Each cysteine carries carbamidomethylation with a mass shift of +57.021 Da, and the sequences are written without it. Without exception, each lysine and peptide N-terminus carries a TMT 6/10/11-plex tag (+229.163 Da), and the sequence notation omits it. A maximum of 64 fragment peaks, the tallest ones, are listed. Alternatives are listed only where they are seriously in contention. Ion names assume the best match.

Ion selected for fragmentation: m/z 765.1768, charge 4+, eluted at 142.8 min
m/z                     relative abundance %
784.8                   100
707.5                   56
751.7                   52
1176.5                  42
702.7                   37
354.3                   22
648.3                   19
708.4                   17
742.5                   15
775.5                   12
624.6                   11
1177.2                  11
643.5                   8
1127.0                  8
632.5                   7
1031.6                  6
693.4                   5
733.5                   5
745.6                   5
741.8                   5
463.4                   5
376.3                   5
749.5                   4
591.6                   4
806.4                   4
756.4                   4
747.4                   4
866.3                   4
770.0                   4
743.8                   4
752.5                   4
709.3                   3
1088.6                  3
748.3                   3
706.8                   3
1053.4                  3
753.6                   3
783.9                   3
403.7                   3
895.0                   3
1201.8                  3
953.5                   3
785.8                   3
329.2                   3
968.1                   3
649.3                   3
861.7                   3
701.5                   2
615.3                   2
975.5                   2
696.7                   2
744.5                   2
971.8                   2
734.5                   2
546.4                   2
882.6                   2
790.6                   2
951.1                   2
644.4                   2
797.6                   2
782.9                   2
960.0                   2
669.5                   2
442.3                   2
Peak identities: 354.3: y(4)++ | 376.3: y(1) | 463.4: y(2) | 624.6: b(13)+++ | 648.3: b(14)+++ | 702.7: b(15)+++ | 707.5: y(4) | 708.4: y(4) isotope | 749.5: b(4) | 751.7: b(16)+++ | 784.8: b(17)+++ | 806.4: y(5) | 953.5: y(6) | 968.1: y(13)++ | 1176.5: b(17)++
Call: IYWGTATTGKPHVAYFVPM(+15.99)SK
Estimated probability: 0.99
Molecular formula: C136[13C]12H224N29[15N]3O35S; Explained intensity: 66%; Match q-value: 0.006; Protein: Tyrosine--tRNA ligase, cytoplasmic (YARS1, P54577); Position in protein: 38-58; Species: Homo sapiens

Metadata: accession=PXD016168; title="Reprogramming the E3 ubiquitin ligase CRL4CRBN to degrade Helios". Sample origin: Homo sapiens. Digest: trypsin. Mass spectrometer: Orbitrap Fusion Lumos. Fragmentation method: CID. Fragment tolerance: 0.5 m/z.